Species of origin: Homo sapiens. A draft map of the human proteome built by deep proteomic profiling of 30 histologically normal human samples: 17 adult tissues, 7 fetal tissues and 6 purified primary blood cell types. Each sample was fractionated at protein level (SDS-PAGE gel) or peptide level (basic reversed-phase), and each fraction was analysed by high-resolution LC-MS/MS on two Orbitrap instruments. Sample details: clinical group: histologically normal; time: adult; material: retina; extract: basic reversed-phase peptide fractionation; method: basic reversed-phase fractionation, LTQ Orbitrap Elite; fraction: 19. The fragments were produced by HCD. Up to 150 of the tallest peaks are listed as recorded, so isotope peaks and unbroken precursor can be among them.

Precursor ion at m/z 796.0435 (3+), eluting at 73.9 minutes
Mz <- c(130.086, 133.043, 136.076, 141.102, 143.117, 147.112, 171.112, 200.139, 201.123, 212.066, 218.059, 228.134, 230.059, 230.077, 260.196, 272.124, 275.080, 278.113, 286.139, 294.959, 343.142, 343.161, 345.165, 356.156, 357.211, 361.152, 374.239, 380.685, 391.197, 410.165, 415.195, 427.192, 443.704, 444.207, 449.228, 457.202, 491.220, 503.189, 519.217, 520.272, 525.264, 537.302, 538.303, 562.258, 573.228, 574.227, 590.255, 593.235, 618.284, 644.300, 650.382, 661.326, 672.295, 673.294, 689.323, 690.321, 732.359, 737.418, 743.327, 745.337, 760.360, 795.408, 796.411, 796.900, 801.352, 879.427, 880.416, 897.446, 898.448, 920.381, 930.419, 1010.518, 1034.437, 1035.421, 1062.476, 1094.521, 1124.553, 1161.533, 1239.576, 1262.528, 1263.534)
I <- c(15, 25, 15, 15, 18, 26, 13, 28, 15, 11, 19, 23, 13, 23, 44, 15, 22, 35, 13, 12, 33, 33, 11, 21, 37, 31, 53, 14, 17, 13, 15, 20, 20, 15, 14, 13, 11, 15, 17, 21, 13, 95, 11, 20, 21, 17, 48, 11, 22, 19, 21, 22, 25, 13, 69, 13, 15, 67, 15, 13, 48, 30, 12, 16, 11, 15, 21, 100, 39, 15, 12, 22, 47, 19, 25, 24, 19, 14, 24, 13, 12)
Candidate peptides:
1. APSGNYVAC(+57.02)GGLDNIC(+57.02)SIYNLK 98%
Modified residues: carbamidomethylation on C9 and carbamidomethylation on C16; Theoretical neutral mass: 2385.1093 Da; Share of listed intensity explained: 71%; Observed mass: 2385.109 Da; Stretches of unproven order: A1-N5, C9-G11, L12-I15
Fragment matches: 147.112 -> y1; 260.196 -> y2; 374.239 -> y3; 537.302 -> y4; 650.382 -> y5; 737.418 -> y6; 897.446 -> y7; 449.228 -> y7^2; 427.192 -> b5; 590.255 -> b6; 689.323 -> b7; 760.360 -> b8; 1034.437 -> b11; 130.086 -> y1-NH3; 357.211 -> y3-NH3; 520.272 -> y4-NH3; 880.416 -> y7-NH3; 410.165 -> b5-NH3; 573.228 -> b6-NH3; 672.295 -> b7-NH3; 743.327 -> b8-NH3; 141.102 -> a2; 228.134 -> a3; 562.258 -> a6; 661.326 -> a7; 143.117 -> internal VA-CO; 171.112 -> internal VA; 201.123 -> internal SI; 218.059 -> internal C(+57.02)G; 230.077 -> internal DN; 275.080 -> internal C(+57.02)GG; 278.113 -> internal NY; 286.139 -> internal GLD; 343.142 -> internal IC(+57.02)S-H2O; 343.161 -> internal LDN; 356.156 -> internal PSGN; 361.152 -> internal IC(+57.02)S; 391.197 -> internal IYN; 503.189 -> internal DNIC(+57.02); 519.217 -> internal PSGNY; 618.284 -> internal PSGNYV; 133.043 -> immonium C(cam); 136.076 -> immonium Y; 538.303 -> y4 M+1; 673.294 -> b7-NH3 M+1; 690.321 -> b7 M+1; 898.448 -> y7 M+1